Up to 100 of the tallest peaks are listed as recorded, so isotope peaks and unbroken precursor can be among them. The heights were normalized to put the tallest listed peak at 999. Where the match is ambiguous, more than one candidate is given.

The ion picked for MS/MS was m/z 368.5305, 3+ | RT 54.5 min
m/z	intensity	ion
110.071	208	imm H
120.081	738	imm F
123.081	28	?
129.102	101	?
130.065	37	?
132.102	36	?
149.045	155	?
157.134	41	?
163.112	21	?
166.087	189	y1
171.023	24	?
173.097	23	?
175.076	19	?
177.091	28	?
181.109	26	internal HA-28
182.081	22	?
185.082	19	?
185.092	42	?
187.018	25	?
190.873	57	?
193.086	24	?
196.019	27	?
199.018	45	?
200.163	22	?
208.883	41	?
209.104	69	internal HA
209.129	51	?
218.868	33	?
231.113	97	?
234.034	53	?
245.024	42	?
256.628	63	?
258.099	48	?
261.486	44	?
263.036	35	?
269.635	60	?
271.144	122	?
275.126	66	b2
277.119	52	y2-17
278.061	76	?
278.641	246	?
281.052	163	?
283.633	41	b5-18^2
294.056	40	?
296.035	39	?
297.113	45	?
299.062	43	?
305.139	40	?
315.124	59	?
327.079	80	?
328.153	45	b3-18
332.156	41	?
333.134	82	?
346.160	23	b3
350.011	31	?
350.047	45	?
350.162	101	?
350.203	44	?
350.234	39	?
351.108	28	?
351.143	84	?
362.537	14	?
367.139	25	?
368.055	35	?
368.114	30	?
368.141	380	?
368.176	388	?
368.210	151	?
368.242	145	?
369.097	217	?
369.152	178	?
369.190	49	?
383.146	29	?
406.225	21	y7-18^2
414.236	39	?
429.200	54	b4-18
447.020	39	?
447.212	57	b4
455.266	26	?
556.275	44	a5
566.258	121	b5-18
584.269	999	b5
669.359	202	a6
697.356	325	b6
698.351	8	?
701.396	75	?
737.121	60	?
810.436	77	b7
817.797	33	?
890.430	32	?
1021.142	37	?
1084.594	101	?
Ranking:
#1 HHATHILQF (secure)
Molecular formula: C51H74N16O12
Bonds covered: 7 of 8
From protein: FYVE, RhoGEF and PH domain-containing protein 5 (FGD5, Q6ZNL6)
Residues: 989-997
Species: Homo sapiens
Order not fixed by the main ion series: none

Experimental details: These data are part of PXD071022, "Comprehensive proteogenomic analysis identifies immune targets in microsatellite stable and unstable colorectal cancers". Species of origin: Homo sapiens. The sample: material: primary tumor tissue (colon); clinical group: colorectal adenocarcinoma; extract: HLA class I peptides (W6/32 immunoprecipitation). No protease step here; the peptides were measured undigested. Instrument | Orbitrap Ascend.